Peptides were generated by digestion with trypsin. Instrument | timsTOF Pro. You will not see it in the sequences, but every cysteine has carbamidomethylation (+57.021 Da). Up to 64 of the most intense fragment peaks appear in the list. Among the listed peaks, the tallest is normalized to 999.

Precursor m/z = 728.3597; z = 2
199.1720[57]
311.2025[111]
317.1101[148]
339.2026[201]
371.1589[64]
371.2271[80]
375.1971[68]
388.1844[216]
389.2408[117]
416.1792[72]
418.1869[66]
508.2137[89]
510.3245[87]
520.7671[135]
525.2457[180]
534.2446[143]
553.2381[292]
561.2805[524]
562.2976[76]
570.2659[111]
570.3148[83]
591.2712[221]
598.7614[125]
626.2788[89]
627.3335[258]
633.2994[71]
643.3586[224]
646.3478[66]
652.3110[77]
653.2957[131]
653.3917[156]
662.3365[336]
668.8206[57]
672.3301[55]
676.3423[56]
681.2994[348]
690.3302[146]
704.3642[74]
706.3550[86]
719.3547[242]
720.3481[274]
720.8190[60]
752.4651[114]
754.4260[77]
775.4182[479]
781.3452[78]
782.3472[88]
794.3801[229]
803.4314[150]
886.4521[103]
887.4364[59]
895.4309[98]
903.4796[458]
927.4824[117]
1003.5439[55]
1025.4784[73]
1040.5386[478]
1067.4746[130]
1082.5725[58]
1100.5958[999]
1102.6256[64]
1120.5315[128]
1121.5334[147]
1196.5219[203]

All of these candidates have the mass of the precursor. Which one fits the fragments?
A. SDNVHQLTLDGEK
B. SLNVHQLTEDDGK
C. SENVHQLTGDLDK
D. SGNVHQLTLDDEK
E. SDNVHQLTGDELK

Candidate E: SDNVHQLTGDELK.

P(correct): 99%
Peak identities:
- y7, 775.4182
- y9, 1040.5386
- y8, 903.4796
- b6, 681.2994
- y6, 662.3365
- b5, 553.2381
- y11++, 627.3335
- prec-H2O++, 719.3547
- b7, 794.3801
- a4, 388.1844
- b11, 1196.5219
- a5, 525.2457
- b3, 317.1101
- b10++, 534.2446
- y9++, 520.7671
- b10, 1067.4746
- b11++, 598.7614
- y3, 389.2408
- y8-NH3, 886.4521
- b8, 895.4309
- y10++, 570.3148
- y3-H2O, 371.2271
- b4, 416.1792